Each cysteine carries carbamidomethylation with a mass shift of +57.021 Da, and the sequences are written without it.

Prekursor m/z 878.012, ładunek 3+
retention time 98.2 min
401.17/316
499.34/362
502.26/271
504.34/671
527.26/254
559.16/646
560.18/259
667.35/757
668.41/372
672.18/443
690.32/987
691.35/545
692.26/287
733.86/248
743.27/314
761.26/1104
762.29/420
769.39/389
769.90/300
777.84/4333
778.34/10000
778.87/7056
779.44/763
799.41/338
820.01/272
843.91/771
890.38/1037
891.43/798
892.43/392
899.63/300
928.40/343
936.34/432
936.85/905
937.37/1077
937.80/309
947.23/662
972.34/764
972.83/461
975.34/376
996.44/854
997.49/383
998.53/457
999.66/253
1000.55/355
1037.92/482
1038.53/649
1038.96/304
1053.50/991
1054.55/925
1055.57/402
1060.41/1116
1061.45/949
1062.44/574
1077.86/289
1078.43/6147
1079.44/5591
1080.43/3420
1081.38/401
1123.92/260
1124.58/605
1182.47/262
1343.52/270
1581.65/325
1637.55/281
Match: ASPMGDMAEGMPDCEGPTMYDLEK (99%)
Elemental formula: C107H166N26O41S5
Calculated monoisotopic mass: 2631.0307 Da
Bonds covered: 11 of 23
Source protein: Uncharacterized protein (AB1Y20_000961, A0AB34KAM7)
Observed mass: 2631.014 Da
Explained peaks: 504.34 (y(4)); 527.26 (y(9)^2); 559.16 (b(6)); 560.18 (b(6) M+1); 667.35 (y(5)); 668.41 (y(5) M+1); 690.32 (b(7)); 691.35 (b(7) M+1); 743.27 (b(8)-H2O); 761.26 (b(8)); 762.29 (b(8) M+1); 777.84 (y(13)^2); 890.38 (b(9)); 936.85 (y(16)^2); 947.23 (b(10)); 996.44 (y(8)); 997.49 (y(8) M+1); 1053.50 (y(9)); 1060.41 (b(11)-H2O); 1061.45 (b(11)-H2O M+1); 1078.43 (b(11)); 1182.47 (y(10))

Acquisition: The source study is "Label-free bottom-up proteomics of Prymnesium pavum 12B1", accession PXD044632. The origin of the sample is Prymnesium parvum. Enzyme: trypsin. The instrument in this experiment was Orbitrap Fusion; ions were fragmented by CID. MS2 resolution: low (0.5 m/z tolerance).